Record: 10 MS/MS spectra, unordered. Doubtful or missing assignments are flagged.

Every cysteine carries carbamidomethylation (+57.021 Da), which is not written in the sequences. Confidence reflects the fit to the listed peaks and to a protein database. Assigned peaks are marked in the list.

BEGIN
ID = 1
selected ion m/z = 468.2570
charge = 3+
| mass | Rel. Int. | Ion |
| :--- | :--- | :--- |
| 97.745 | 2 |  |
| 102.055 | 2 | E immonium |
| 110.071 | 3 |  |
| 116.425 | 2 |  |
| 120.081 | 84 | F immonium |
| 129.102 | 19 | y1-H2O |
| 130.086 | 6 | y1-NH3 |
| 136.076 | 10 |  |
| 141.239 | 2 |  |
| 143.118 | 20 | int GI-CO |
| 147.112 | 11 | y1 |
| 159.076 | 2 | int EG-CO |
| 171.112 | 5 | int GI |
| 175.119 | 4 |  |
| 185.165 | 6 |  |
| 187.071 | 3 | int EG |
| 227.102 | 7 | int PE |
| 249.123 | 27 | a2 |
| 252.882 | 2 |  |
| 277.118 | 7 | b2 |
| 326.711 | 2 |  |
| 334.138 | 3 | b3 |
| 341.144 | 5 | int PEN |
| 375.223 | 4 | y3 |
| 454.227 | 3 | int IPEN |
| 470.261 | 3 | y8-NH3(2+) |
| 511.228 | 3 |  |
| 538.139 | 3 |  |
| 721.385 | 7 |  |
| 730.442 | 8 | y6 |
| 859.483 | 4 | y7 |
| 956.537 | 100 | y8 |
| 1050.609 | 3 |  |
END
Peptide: FEGIPENIKVEK - secure

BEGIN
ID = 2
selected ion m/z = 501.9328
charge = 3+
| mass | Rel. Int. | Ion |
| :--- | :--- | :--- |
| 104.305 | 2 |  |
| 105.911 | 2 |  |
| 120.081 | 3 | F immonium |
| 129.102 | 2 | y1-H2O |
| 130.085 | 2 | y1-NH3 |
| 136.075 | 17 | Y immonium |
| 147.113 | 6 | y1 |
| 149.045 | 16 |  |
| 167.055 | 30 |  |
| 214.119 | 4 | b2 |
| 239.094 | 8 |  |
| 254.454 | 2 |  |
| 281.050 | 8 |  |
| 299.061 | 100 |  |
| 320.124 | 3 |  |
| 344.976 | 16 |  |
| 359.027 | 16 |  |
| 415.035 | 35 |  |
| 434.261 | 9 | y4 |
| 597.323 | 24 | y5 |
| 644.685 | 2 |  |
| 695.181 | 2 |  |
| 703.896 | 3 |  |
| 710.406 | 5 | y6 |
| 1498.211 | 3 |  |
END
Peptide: VNFAYAGALYSSIK - probable

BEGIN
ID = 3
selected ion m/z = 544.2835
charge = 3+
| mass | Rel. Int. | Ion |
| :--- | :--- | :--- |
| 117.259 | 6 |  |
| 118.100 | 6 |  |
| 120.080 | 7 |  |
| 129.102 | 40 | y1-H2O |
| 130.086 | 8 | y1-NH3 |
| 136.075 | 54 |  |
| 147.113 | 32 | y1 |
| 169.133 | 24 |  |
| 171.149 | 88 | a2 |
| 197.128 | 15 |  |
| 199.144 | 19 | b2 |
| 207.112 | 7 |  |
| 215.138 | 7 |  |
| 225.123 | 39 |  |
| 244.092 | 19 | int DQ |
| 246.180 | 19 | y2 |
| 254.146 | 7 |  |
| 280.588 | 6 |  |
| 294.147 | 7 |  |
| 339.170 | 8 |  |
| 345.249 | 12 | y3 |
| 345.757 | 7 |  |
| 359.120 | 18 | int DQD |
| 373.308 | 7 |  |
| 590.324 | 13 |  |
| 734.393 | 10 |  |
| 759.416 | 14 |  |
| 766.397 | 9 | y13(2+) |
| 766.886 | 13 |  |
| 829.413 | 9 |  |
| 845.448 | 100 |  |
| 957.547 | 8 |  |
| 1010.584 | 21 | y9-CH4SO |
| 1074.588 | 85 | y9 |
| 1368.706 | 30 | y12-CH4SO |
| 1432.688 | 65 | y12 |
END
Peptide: VVDQDPKM(+15.99)DELVVK - probable

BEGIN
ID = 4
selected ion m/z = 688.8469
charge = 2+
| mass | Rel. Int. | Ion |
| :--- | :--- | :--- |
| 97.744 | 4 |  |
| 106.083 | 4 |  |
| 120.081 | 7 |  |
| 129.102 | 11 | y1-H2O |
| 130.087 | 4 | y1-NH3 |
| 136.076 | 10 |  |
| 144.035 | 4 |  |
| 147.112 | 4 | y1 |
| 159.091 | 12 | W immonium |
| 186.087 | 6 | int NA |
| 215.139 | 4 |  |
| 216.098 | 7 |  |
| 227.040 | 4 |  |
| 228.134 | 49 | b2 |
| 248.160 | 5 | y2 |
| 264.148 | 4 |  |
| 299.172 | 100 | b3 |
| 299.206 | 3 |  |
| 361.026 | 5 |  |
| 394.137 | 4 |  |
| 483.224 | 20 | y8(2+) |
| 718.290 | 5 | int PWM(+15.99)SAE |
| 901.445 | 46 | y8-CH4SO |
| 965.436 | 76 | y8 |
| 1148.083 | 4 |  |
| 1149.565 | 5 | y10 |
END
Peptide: INALPWM(+15.99)SAETK - probable

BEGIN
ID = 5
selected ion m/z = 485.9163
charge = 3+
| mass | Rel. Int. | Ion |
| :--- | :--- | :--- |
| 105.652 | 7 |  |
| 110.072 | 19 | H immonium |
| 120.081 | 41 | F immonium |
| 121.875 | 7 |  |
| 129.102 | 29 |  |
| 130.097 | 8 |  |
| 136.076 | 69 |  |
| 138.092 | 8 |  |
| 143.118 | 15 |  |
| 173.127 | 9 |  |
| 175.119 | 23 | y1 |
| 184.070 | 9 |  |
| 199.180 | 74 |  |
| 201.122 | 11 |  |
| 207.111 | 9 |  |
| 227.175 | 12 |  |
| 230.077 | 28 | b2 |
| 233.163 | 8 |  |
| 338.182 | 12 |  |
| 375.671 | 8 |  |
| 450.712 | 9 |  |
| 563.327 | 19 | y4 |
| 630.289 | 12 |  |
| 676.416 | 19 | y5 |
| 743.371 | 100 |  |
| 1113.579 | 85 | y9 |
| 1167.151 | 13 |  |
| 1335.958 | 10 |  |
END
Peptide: NDLGQDHIQFLR - probable

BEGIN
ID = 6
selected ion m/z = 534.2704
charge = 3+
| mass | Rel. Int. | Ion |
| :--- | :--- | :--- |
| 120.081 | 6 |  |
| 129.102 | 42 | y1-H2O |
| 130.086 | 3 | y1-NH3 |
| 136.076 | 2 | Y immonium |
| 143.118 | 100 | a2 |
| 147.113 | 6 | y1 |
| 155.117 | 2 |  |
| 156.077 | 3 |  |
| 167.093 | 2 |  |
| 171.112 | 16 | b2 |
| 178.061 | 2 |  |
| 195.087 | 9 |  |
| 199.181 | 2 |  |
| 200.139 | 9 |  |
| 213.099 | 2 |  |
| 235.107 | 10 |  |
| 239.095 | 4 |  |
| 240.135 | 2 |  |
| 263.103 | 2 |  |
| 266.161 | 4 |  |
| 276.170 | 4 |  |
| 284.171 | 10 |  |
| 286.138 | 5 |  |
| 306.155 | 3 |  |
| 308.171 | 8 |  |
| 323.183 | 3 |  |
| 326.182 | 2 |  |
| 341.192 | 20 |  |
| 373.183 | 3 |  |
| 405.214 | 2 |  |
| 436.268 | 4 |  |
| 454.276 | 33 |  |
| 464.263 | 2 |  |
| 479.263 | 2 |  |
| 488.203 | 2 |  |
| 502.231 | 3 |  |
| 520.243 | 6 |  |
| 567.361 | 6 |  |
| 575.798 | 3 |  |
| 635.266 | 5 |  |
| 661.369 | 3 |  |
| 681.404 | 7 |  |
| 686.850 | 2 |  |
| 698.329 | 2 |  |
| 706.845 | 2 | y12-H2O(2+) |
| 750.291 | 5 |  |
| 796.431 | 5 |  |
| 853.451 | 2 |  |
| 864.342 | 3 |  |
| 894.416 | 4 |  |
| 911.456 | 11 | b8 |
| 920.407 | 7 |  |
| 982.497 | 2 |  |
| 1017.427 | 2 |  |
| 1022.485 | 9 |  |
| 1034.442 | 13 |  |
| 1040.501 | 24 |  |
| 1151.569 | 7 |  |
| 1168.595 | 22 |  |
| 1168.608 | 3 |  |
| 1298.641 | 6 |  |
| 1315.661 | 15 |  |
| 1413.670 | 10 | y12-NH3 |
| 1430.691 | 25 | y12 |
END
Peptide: GLYYANKTNNDSLK - uncertain

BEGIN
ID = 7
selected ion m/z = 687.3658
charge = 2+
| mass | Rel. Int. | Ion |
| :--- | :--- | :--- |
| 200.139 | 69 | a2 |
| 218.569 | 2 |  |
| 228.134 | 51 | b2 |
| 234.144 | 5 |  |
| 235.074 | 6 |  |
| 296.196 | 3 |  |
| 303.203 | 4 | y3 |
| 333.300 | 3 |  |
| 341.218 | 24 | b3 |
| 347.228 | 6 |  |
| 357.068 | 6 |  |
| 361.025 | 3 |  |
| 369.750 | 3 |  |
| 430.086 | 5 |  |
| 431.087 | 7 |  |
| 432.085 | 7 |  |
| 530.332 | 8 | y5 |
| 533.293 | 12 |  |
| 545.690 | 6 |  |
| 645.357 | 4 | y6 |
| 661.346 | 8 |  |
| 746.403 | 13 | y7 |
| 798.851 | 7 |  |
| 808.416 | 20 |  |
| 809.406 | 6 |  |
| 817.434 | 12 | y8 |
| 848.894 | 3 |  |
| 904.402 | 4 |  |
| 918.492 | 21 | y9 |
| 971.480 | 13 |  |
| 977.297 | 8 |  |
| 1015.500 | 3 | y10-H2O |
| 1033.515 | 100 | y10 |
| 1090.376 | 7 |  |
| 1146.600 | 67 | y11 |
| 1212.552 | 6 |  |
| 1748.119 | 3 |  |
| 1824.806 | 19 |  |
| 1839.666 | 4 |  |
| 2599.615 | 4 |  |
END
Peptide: NLIDTATDNIGVK - secure

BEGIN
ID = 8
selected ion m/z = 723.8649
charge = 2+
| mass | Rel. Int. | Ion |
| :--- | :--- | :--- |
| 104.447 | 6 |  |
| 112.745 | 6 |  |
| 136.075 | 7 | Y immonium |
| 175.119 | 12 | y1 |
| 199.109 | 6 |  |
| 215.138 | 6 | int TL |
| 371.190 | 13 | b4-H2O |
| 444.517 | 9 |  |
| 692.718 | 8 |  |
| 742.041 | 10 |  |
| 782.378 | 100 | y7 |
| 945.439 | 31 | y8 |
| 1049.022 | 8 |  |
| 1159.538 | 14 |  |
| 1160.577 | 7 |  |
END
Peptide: STVTLYPNPSPDR - probable

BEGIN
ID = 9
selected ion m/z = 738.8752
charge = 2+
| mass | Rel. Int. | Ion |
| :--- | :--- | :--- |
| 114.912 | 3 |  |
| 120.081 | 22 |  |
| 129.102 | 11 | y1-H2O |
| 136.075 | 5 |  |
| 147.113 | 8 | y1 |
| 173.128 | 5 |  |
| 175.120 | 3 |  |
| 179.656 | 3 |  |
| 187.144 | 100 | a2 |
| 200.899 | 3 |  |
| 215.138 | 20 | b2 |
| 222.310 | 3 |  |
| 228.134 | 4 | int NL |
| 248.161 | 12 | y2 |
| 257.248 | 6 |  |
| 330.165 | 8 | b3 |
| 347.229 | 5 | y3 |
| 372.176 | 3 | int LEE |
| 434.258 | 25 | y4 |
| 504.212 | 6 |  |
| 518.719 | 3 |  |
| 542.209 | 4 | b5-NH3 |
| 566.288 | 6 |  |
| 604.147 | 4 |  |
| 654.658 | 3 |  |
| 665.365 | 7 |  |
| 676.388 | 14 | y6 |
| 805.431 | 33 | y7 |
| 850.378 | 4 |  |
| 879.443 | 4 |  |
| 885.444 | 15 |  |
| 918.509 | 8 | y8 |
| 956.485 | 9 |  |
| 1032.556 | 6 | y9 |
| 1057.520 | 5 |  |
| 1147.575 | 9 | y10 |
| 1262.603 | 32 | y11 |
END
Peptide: TLDDNLEEISVTK - secure

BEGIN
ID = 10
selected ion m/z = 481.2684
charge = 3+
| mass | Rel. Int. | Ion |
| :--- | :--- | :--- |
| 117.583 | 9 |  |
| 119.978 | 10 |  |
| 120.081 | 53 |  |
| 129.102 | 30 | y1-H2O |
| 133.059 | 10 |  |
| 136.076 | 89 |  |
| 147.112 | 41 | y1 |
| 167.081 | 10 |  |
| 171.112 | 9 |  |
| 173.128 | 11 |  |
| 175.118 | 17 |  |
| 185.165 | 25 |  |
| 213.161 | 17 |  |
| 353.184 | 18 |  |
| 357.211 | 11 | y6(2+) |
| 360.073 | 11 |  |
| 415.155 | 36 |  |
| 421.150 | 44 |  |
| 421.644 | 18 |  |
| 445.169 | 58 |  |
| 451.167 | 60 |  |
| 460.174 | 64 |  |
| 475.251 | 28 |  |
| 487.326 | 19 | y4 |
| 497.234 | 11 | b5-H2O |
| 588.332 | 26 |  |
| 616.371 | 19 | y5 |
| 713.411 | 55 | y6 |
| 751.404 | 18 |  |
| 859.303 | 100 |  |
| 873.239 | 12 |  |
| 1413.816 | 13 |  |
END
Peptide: NAETVLTPEVLQK - probable

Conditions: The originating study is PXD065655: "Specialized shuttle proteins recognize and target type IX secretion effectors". The sample derives from Flavobacterium johnsoniae. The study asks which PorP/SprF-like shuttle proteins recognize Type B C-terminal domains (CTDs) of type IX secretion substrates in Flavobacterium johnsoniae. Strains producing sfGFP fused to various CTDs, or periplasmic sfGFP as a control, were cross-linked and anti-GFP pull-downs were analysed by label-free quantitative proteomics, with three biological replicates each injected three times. Proteins were proteolysed with trypsin. The data come from Q Exactive Plus. The peak lists were processed by MaxQuant, which moves fragments of known charge to their 1+ m/z.